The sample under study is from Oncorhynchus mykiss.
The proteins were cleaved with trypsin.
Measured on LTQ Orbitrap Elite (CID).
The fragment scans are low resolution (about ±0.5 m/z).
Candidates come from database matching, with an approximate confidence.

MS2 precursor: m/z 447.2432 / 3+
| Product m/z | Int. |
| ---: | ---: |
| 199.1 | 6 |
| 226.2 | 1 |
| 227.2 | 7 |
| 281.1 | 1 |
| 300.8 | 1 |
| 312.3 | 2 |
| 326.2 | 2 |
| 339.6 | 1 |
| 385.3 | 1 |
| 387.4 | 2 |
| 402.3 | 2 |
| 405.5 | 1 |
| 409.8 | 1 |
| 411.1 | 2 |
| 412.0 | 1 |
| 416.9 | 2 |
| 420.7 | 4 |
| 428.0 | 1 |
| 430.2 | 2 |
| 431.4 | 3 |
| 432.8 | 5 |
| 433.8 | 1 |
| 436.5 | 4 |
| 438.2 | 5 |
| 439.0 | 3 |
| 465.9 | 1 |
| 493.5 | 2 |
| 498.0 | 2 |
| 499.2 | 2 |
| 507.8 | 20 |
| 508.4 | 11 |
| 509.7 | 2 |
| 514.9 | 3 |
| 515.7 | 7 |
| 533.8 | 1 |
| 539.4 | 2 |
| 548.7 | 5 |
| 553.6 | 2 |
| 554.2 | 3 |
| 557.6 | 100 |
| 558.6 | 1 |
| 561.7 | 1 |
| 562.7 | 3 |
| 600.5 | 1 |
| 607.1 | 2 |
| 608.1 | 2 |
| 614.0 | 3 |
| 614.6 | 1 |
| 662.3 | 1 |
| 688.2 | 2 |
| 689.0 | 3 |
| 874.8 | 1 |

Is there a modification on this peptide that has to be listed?
The answer is no.

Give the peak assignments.
* 557.6 = y9++
* 507.8 = y8++
* 227.2 = b2
* 199.1 = a2
* 514.9 = b9++
* 614.0 = y10++
* 312.3 = y2
* 411.1 = y3
* 688.2 = y5
* 326.2 = b3

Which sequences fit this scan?
IIVPDNNYVHR
Confidence in the match: 99%